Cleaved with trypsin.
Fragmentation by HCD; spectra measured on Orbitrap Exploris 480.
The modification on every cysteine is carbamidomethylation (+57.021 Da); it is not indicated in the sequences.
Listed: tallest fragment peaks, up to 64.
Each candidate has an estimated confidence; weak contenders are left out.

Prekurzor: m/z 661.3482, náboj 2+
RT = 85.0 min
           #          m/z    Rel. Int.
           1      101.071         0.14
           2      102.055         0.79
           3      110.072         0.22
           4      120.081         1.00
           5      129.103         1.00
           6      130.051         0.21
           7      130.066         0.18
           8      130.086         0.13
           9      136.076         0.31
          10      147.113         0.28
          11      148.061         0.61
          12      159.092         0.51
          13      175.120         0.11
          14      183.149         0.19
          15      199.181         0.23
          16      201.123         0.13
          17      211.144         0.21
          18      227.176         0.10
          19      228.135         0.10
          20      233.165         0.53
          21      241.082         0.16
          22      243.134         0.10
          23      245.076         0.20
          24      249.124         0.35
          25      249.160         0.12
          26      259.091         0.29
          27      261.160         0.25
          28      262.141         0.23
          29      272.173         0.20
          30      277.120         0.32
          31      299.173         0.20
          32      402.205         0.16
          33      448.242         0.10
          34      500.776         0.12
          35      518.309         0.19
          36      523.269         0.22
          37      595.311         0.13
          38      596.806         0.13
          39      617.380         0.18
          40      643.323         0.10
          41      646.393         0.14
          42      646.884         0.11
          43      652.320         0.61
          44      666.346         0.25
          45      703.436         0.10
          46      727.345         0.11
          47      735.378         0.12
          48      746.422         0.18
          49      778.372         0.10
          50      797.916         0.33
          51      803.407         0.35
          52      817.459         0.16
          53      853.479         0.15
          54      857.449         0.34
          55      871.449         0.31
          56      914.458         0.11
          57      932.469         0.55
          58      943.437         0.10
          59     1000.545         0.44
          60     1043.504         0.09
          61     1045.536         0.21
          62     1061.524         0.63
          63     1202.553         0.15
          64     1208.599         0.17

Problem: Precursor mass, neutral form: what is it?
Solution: From (m/z − 1.00728) × 2 we get 1320.682 Da.

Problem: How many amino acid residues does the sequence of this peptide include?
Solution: Residues: 11.

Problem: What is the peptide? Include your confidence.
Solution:
#1 IFEDAEVFVPR 0.99

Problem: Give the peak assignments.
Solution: 102.055 is imm. E, 120.081 is imm. F, 175.120 is y_1, 233.165 is a_2, 261.160 is b_2, 272.173 is y_2, 518.309 is y_4, 617.380 is y_5, 746.422 is y_6, 817.459 is y_7, 1061.524 is y_9, 1208.599 is y_10

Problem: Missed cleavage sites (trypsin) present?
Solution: It has none.

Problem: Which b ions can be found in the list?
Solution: b2.

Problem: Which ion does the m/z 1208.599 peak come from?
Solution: The peak at m/z 1208.599 belongs to y_10, i.e. the last 10 residues (FEDAEVFVPR), charge 1+.